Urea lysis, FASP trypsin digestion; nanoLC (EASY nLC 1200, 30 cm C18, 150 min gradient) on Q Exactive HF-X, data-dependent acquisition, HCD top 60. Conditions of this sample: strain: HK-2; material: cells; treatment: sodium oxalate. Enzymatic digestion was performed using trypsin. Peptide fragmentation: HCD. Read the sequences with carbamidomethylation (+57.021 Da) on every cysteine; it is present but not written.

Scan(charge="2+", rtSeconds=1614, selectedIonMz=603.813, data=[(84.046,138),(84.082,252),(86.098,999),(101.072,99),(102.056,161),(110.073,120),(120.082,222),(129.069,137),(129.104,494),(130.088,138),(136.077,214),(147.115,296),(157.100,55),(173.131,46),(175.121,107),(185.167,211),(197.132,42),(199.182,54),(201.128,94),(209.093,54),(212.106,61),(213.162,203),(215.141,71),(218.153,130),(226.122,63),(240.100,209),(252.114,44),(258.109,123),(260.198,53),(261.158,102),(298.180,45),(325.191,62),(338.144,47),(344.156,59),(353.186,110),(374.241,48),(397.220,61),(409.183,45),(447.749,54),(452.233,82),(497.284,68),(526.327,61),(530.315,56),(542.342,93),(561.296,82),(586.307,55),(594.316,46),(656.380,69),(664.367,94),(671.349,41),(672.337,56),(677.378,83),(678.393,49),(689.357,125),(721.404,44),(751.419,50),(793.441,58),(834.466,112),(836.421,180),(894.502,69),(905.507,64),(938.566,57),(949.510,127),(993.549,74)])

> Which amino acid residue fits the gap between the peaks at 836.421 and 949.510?
The interval measures 113.089 and matches leucine or isoleucine (L/I), residue mass 113.084.

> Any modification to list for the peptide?
None.

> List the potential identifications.
* EQLFQDEVAK (confidence 0.99)

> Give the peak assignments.
imm L/I: 86.098
y1-H2O: 129.104
y1: 147.115
imm K-NH3: 84.082
imm F: 120.082
b2-H2O: 240.100
y7: 836.421
a1: 102.056
y1-NH3: 130.088
imm E-H2O: 84.046
y2: 218.153
y8: 949.510
y6: 689.357
b2: 258.109
b3-H2O: 353.186
imm Q: 101.072
y2-NH3: 201.128
y5: 561.296
y6-NH3: 672.337
y6-H2O: 671.349

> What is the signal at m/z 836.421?
For m/z 836.421, the assignment is y7: the last 7 residues (FQDEVAK), charge 1+.